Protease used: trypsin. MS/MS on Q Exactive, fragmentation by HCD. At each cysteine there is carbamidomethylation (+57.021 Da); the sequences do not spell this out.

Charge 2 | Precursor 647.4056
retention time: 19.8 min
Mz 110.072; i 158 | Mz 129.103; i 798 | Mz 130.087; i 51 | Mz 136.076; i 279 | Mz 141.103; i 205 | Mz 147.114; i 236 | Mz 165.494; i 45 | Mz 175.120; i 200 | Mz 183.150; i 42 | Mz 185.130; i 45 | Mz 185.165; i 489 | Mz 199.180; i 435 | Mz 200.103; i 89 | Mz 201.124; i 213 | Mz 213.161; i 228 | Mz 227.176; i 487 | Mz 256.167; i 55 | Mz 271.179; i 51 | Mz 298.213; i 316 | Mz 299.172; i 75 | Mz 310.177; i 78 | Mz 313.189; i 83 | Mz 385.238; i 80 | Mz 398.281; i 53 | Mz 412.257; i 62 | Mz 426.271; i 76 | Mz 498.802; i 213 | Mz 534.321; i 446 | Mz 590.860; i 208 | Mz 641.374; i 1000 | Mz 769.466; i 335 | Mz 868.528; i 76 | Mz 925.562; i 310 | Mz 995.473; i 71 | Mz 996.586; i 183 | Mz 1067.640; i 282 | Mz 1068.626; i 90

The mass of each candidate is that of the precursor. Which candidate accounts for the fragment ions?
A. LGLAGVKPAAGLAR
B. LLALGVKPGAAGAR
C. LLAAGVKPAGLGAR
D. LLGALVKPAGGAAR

C, namely LLAAGVKPAGLGAR. Number of matched b and y ions: 3 for A, 8 for B, 14 for C and 5 for D.

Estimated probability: 99%
Identified fragments: y1+ = 175.120 | LA internal = 185.130 | a2+ = 199.180 | AAG internal = 200.103 | b2+ = 227.176 | LAA internal = 256.167 | b3+ = 298.213 | AAGV internal = 299.172 | LAAG internal = 313.189 | y8++ = 385.238 | b5+ = 426.271 | y11++ = 498.802 | y12++ = 534.321 | y13++ = 590.860 | y7+ = 641.374 | y8+ = 769.466 | y9+ = 868.528 | y10+ = 925.562 | y11+ = 996.586 | y12+ = 1067.640